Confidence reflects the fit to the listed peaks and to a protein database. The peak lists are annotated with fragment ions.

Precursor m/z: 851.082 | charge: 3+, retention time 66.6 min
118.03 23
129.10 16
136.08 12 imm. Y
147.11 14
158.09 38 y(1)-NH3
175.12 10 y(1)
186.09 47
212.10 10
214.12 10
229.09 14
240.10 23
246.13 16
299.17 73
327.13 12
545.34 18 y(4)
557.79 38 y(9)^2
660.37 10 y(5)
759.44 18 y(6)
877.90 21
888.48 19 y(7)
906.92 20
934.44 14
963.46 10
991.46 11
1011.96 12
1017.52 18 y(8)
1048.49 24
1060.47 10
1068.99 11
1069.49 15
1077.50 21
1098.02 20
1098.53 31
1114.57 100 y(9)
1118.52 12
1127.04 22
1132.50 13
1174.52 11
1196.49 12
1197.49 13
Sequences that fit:
- LGTNQSDKVDDYTPEEVDKIER: 0.90
Modified residues: none
Elemental formula: C107H171N29O43
Calculated monoisotopic mass: 2550.2086 Da
Protein: Structural maintenance of chromosomes protein 4 (SMC4, Q12267)
Residues: 835-856
Residues the ladder does not order: L1-T13, K19-E21

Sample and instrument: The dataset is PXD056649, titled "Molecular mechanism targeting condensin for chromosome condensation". The biological source of the sample is Saccharomyces cerevisiae. Sample conditions: material: recombinant full-length Sgo1 with condensin holo-complex; treatment: BS3 crosslinking; extract: gel band, GluC then trypsin digest. Cleaved with trypsin. Instrument for these spectra: Orbitrap Fusion Lumos.